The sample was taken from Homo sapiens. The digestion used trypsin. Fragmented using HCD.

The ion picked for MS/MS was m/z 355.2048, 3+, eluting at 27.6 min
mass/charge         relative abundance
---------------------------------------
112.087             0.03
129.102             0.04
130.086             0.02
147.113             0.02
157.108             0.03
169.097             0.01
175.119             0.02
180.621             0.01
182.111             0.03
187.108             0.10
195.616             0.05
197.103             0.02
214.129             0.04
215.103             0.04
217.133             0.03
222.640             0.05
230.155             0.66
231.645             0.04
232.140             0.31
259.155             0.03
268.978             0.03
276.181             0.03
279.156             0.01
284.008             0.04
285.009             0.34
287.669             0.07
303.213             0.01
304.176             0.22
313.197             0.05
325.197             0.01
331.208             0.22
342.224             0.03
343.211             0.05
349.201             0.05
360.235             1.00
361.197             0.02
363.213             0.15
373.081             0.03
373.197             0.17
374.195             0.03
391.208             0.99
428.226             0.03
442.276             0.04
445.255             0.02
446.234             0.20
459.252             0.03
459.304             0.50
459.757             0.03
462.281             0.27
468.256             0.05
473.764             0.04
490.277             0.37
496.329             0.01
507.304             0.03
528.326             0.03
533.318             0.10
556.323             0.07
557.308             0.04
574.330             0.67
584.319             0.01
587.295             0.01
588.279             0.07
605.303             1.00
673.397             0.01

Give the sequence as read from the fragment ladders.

The precursor ion at m/z 355.2048 carries charge 3+, so its neutral mass is 1062.593 Da.

The y ions, taken from the C-terminus, build up from water plus a proton (19.018):
y1 147.113: +128.095 = K
y2 303.213: +156.100 = R
y3 360.235: +57.022 = G
y4 459.304: +99.069 = V
y5 574.330: +115.026 = D
y6 673.397: +99.067 = V
From the end of the y ladder to the whole peptide (MH+): 390.20 = residues left unassigned

b ladder, read from the N-terminal end, beginning with a proton (1.007):
b2 304.176: +303.169 = a gap that fits F + R (order open)
b3 391.208: +87.032 = S
b4 490.277: +99.069 = V
b5 605.303: +115.026 = D

Result: [gap 303.169]SVDVGRK, incomplete where a mass is shown.

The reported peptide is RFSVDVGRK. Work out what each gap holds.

RF accounts for the 303.169 gap (calc. 303.170).
Peptide mass: 1062.593 Da (calculated).

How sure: secure
Peak assignments: 147.113 -> y1, 303.213 -> y2, 360.235 -> y3, 180.621 -> y3(2+), 459.304 -> y4, 230.155 -> y4(2+), 574.330 -> y5, 287.669 -> y5(2+), 673.397 -> y6, 304.176 -> b2, 391.208 -> b3, 490.277 -> b4, 605.303 -> b5, 459.252 -> b8(2+), 129.102 -> y1-H2O, 130.086 -> y1-NH3, 342.224 -> y3-H2O, 343.211 -> y3-NH3, 442.276 -> y4-NH3, 556.323 -> y5-H2O, 557.308 -> y5-NH3, 279.156 -> y5-NH3(2+), 373.197 -> b3-H2O, 587.295 -> b5-H2O, 588.279 -> b5-NH3, 276.181 -> a2, 363.213 -> a3, 462.281 -> a4, 349.201 -> prec-H2O(3+), 169.097 -> internal-SV-H2O, 187.108 -> internal-SV, 214.129 -> internal-GR, 215.103 -> internal-VD, 313.197 -> internal-VGR, 428.226 -> internal-DVGR, 112.087 -> immonium R-NH3, 459.757 -> b8(2+) isotope